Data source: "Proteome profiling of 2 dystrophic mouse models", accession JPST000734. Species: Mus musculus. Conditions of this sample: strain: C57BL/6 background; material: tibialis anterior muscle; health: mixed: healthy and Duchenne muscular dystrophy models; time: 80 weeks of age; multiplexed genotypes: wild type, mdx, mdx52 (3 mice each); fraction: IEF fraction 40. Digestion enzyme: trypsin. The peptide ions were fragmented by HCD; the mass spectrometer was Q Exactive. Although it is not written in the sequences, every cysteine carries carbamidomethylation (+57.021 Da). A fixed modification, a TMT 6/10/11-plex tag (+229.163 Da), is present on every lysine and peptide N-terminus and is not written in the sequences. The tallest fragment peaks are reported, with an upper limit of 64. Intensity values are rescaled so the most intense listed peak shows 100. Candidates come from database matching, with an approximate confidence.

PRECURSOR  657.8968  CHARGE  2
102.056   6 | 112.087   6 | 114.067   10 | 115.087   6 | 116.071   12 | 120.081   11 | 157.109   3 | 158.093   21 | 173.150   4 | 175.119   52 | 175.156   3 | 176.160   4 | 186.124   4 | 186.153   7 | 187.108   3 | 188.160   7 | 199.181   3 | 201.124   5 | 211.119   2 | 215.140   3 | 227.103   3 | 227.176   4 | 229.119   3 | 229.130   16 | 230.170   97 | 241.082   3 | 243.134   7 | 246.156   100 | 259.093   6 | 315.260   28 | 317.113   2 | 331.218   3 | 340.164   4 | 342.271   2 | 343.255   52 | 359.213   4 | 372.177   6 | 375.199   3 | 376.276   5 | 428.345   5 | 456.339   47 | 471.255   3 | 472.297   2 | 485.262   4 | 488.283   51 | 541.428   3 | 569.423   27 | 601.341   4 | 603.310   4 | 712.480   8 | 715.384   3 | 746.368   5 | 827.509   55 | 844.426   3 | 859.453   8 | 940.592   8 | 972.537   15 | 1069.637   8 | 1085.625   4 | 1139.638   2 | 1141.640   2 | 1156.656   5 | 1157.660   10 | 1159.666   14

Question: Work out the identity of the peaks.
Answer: {"102.056": "imm(E)", "112.087": "imm(R-NH3)", "157.109": "y1-H2O", "158.093": "y1-NH3", "175.119": "y1", "199.181": "int. LI-CO", "201.124": "int. DL-CO", "215.140": "int. LE-CO", "227.176": "int. LI", "229.119": "int. DL", "229.130": "y2-NH3", "230.170": "tag ion", "241.082": "int. E(me)D-H2O", "243.134": "int. LE", "246.156": "y2", "259.093": "int. E(me)D", "315.260": "a1", "343.255": "b1", "372.177": "int. IE(me)D", "375.199": "y3", "428.345": "a2", "456.339": "b2", "471.255": "y4-NH3", "485.262": "int. LIE(me)D", "488.283": "y4", "541.428": "a3", "569.423": "b3", "603.310": "y5", "712.480": "b4", "746.368": "y6", "827.509": "b5", "859.453": "y7", "940.592": "b6", "972.537": "y8", "1069.637": "b7"}

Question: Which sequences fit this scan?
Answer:
1. LLIE(me)DLEAR, probability 0.90

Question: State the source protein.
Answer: NADH dehydrogenase [ubiquinone] 1 alpha subcomplex subunit 13 (Ndufa13, Q9ERS2), residues 60 to 68.

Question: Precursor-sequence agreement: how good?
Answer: Referenced to the computed m/z of 657.8952, the error is +2.5 ppm.

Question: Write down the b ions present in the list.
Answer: b1, b2, b3, b4, b5, b6 and b7.

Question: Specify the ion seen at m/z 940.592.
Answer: The ion observed at m/z 940.592 is b6. It represents the first 6 residues (LLIEDL), charge 1+.